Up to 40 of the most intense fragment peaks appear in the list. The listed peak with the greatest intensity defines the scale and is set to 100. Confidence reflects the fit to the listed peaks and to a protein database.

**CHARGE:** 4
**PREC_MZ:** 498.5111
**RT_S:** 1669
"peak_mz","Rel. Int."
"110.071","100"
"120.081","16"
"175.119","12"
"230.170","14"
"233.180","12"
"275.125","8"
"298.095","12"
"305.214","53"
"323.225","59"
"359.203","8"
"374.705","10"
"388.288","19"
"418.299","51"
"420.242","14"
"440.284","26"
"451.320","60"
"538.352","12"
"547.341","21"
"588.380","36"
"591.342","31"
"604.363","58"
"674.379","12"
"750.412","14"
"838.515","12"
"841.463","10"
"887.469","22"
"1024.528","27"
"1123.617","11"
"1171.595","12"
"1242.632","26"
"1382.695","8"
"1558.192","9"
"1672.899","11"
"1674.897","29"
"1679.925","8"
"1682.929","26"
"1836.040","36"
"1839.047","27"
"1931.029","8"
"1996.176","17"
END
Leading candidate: (tmtpro)-LEGM(ox)AFHHC(cam)HK(tmtpro)
ID confidence: 98%
Modifications: a TMTpro tag on the N-terminus, oxidation on M4, carbamidomethylation on C9 and a TMTpro tag on K11 | Calculated monoisotopic mass: 1990.0163 Da | Precursor mass error: -0.5 ppm | Intensity explained: 42% | Cleavages seen: 6 of 10 | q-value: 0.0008 | Measured neutral mass: 1990.015 Da | Order not shown by the fragments: M4-H8
Interpreted peaks:
110.071,imm H
120.081,imm F
305.214,whole tag
374.705,y3++
418.299,b1
451.320,y1
547.341,b2
588.380,y2
604.363,b3

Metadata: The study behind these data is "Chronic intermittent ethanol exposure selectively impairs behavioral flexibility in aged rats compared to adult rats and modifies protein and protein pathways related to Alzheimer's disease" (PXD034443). The analysed material came from Rattus norvegicus. Experimental condition: material: hippocampus; time: aged (70 weeks old at start); tmt mix: ethanol gavage and water gavage rats; fraction: 9. Enzyme: trypsin. Run on Q Exactive HF.